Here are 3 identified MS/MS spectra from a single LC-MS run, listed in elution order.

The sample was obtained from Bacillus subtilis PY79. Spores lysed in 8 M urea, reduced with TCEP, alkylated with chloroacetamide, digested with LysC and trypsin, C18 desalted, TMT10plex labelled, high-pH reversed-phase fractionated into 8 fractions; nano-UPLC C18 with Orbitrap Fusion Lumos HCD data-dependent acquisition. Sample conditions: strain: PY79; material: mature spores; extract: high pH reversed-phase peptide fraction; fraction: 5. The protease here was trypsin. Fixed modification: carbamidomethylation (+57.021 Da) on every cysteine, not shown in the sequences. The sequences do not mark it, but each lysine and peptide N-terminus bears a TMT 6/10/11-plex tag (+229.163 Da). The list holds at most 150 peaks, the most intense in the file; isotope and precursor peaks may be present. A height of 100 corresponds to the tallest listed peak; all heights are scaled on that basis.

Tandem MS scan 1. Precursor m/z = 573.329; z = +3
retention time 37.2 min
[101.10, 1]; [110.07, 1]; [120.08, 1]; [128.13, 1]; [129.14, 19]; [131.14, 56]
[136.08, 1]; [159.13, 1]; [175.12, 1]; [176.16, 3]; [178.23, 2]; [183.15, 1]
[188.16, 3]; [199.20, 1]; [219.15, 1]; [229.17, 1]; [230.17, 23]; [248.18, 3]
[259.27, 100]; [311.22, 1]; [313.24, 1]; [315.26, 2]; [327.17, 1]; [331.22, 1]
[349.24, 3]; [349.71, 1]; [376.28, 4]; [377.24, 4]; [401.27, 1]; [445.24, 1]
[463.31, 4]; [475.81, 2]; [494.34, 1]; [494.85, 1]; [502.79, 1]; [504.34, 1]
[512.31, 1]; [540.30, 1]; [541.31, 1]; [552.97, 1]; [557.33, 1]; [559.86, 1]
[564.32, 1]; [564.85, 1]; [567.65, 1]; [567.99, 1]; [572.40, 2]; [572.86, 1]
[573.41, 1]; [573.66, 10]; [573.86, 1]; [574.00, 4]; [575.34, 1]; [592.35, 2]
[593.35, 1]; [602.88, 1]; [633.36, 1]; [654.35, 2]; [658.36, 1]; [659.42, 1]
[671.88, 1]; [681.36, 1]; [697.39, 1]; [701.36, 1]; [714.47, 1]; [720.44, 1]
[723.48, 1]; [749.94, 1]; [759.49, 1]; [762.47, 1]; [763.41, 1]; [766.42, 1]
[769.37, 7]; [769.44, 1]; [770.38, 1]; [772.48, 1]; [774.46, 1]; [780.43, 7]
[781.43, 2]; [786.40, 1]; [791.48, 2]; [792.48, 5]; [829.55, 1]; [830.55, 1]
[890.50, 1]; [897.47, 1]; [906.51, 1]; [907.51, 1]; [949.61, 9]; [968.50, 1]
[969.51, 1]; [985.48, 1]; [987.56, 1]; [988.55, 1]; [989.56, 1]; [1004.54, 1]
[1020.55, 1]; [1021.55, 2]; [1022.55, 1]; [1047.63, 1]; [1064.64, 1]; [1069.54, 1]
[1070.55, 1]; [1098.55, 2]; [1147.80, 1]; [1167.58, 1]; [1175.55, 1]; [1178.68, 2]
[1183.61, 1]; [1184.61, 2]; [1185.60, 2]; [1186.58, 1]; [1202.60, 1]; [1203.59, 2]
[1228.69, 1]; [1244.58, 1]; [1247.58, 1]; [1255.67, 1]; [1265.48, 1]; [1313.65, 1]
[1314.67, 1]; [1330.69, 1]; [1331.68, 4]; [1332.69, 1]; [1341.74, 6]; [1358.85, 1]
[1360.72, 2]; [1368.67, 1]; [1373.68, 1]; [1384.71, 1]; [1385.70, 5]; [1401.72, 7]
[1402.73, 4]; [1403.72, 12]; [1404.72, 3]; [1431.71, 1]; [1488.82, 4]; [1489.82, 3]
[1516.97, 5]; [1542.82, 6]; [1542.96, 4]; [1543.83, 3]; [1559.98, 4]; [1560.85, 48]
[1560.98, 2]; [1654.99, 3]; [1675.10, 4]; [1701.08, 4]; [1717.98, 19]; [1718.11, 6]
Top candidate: FYNDKESK
Confidence in the match: 0.90
Monoisotopic mass: 1716.9655 Da; Backbone bonds with an ion: 7 of 7; Organism: Bacillus subtilis
Annotation:
y1	376.28
y2	463.31
y3	592.35
y4	949.61
y5	1064.64
y6	1178.68
y7	1341.74
b1	377.24
b2	540.30
b3	654.35
b4	769.37
b6	1255.67
a1	349.24
a2	512.31
precursor-NH3+++	567.65
precursor	1717.98
Imm-F	120.08
Imm-Y	136.08
intact tag	230.17
reporter ion	128.13
reporter ion	129.14
reporter ion	131.14
b2 isotope	541.31
y3 isotope	593.35
b4 isotope	770.38

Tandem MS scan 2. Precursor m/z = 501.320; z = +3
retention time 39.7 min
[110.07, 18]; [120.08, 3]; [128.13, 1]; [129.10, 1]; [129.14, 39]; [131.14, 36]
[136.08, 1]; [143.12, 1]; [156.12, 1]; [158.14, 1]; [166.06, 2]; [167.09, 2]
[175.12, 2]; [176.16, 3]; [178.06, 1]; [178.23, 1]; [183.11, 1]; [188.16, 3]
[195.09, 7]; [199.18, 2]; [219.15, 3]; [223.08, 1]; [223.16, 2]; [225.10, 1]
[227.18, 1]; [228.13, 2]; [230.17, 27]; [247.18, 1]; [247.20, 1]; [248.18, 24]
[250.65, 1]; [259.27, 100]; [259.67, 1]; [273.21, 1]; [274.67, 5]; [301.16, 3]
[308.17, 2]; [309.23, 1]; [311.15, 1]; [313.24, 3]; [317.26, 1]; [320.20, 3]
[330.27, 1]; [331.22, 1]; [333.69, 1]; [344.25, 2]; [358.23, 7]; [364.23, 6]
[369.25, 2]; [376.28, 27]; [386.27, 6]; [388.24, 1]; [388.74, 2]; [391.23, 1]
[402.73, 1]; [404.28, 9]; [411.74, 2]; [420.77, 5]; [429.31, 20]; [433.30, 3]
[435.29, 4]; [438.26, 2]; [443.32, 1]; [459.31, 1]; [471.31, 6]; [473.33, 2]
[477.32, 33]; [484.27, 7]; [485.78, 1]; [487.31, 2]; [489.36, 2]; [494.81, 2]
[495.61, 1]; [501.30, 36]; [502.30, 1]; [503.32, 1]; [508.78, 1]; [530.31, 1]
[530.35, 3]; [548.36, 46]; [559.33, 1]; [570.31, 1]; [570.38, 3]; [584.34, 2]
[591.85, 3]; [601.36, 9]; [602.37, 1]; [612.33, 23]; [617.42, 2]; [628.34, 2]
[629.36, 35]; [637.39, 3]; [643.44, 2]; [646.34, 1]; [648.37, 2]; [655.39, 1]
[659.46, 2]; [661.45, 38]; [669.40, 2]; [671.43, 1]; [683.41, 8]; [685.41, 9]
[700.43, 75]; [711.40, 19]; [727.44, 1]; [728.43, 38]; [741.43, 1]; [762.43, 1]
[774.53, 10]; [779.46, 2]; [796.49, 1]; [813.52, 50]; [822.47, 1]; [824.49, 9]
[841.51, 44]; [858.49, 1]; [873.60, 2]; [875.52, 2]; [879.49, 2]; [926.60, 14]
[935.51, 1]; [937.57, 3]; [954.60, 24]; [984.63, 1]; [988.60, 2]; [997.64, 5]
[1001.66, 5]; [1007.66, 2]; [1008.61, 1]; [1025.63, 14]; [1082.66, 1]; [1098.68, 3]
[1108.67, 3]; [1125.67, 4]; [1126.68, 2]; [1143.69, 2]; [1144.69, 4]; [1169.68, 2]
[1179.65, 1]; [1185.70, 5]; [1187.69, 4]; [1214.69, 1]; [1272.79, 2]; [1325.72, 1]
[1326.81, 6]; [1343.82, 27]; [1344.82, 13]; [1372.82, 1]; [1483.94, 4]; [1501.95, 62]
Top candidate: RDQVILATK
Confidence in the match: 0.99
Monoisotopic mass: 1500.9394 Da; Backbone bonds with an ion: 8 of 8; Organism: Bacillus subtilis
Annotation:
y1	376.28
y2	477.32
y3	548.36
y4	661.45
y5	774.53
y6	873.60
y7	1001.66
b1	386.27
b3	629.36
b4	728.43
b5	841.51
b6	954.60
b7	1025.63
y2-H2O	459.31
y3-H2O	530.35
y4-H2O	643.44
y7-NH3	984.63
y8-H2O	1098.68
b2-NH3	484.27
b3-NH3	612.33
b4-NH3	711.40
b5-NH3	824.49
b6-NH3	937.57
b7-NH3	1008.61
b8-H2O	1108.67
a3	601.36
a4	700.43
a5	813.52
a6	926.60
a7	997.64
precursor	1501.95
intact tag	230.17
reporter ion	128.13
reporter ion	129.14
reporter ion	131.14

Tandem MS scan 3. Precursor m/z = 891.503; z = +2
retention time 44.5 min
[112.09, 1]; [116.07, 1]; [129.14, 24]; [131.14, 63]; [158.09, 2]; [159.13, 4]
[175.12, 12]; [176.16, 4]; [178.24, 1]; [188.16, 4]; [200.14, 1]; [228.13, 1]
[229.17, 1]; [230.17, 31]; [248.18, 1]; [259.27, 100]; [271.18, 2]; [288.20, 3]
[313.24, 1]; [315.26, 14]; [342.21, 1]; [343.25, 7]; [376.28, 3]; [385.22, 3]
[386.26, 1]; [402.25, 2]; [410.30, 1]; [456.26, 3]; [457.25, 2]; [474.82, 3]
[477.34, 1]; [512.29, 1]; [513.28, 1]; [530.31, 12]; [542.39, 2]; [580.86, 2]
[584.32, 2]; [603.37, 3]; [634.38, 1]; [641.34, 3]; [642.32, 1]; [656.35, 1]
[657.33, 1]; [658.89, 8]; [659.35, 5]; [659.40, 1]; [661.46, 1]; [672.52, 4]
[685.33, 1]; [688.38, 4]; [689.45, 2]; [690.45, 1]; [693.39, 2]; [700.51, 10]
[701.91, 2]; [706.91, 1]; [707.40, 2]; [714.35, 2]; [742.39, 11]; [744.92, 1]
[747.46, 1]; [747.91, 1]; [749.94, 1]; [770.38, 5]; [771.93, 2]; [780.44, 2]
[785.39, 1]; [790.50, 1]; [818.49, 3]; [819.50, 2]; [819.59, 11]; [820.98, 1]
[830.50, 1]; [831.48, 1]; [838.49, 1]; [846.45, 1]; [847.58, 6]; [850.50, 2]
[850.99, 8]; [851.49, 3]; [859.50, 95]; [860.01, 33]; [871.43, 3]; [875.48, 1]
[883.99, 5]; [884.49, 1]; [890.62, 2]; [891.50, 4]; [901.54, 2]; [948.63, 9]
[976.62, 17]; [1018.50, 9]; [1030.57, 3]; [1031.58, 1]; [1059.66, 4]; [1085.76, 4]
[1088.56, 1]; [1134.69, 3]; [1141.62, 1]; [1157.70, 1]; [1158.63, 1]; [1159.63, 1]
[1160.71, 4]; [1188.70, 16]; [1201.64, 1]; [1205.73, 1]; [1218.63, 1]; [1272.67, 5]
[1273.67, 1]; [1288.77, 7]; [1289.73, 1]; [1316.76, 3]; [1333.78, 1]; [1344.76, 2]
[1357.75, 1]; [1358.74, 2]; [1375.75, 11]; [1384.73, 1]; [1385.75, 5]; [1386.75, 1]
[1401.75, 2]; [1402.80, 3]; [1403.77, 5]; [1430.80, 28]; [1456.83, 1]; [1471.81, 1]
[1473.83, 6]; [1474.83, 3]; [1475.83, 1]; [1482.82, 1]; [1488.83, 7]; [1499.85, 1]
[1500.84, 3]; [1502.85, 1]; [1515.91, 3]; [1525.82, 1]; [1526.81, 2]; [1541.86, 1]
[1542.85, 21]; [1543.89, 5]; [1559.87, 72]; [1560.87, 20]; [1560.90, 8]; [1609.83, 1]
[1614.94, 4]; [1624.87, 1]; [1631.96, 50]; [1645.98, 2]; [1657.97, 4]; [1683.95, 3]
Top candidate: IKFEM(ox)EQNLR
Confidence in the match: 0.90
Monoisotopic mass: 1780.9911 Da; Backbone bonds with an ion: 9 of 9; Organism: Homo sapiens
Annotation:
y1	175.12
y2	288.20
y3	402.25
y4	530.31
y5	659.35
b1	343.25
b2	700.51
b3	847.58
b4	976.62
b8++	747.91
y1-NH3	158.09
y2-NH3	271.18
y3-NH3	385.22
y4-H2O	512.29
y4-NH3	513.28
y5-H2O	641.34
y5-NH3	642.32
y6-CH4SO	742.39
y7-CH4SO	871.43
y8-CH4SO	1018.50
y9-CH4SO	1375.75
b5-CH4SO	1059.66
b6-CH4SO	1188.70
b7-CH4SO	1316.76
b8-CH4SO	1430.80
b9-CH4SO	1543.89
a1	315.26
a2	672.52
a3	819.59
a4	948.63
precursor-CH4SO++	859.50
precursor++	891.50
Imm-R-NH3	112.09
intact tag	230.17
reporter ion	129.14
reporter ion	131.14
precursor-CH4SO++ isotope	860.01